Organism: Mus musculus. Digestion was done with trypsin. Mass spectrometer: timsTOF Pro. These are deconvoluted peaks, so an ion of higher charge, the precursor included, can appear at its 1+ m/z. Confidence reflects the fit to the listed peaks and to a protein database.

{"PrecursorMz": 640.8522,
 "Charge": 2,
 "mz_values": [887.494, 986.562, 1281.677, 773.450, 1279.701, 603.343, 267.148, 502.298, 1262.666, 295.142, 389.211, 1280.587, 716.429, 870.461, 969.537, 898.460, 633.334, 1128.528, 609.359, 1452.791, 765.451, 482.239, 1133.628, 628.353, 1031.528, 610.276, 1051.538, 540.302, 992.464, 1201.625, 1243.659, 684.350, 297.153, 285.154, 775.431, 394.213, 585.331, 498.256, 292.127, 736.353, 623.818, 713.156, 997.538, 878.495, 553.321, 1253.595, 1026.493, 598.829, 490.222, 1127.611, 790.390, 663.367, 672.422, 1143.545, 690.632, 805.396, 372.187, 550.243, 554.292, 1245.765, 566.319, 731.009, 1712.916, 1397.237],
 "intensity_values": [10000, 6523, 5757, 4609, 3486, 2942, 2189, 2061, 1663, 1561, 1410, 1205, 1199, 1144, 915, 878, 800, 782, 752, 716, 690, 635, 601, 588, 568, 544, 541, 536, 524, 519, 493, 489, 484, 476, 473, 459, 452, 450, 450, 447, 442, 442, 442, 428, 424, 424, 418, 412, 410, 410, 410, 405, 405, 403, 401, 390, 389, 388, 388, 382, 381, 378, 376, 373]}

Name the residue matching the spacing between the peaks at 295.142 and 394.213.
Here the gap is 99.071, a match for valine (V) with its residue mass of 99.068.

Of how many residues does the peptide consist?
A total of 12 residues.

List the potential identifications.
FFVNGLTLGGQK, probability 99%

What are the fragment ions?
267.148 → a2
285.154 → internal NGL
295.142 → b2
372.187 → y4-NH3
389.211 → y4
394.213 → b3
502.298 → y5
585.331 → y6-H2O
603.343 → y6
716.429 → y7
773.450 → y8
870.461 → y9-NH3
887.494 → y9
969.537 → y10-NH3
986.562 → y10
1133.628 → y11

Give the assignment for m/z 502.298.
m/z 502.298 is identified as y5, representing the last 5 residues (LGGQK), charge 1+.

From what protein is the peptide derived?
Profilin-1 (Pfn1, P62962), residues 59 to 70.

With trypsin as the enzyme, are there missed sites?
None present.

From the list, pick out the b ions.
b2 and b3.